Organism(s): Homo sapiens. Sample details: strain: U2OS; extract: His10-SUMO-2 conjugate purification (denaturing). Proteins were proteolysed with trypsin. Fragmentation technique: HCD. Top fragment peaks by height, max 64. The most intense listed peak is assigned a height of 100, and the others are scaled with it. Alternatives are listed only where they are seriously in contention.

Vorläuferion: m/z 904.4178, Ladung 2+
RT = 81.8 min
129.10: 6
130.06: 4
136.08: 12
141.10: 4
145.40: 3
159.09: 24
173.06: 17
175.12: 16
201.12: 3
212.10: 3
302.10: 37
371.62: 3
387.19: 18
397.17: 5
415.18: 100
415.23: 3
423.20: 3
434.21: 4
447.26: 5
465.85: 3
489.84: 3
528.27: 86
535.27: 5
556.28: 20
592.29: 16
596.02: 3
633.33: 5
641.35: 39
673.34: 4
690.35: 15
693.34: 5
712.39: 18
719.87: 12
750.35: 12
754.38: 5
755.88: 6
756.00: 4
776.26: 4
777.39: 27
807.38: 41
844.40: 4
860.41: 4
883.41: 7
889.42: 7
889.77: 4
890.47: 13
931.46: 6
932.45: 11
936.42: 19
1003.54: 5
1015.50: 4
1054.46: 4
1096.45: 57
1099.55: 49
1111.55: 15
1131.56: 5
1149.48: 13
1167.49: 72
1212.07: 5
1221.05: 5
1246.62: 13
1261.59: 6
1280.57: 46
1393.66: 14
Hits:
1. [Carbamyl]-EEILLAC[Carbamidomethyl]EGGTGTC[Carbamidomethyl]VR, very high, 99%
Modifications: carbamylation on the N-terminus, carbamidomethylation on C7 and carbamidomethylation on C14; Precursor mass error: -1.7 ppm; Explained intensity: 65%; Protein match: Adipose-secreted signaling protein (ADISSP, Q9GZN8); Organism: Homo sapiens; Measured neutral mass: 1806.821 Da; Residues the ladder does not order: C14-V15
Assignments:
ion	m/z
b3	415.18
b4	528.27
y11	1167.49
y10	1096.45
y12	1280.57
y8	807.38
b5	641.35
b2	302.10
y9	936.42
a3	387.19
b6	712.39
b1	173.06
y1	175.12
y5	592.29
y13	1393.66
y11-18	1149.48
y7	750.35
y6	693.34
b3-18	397.17
y4	535.27
y3	434.21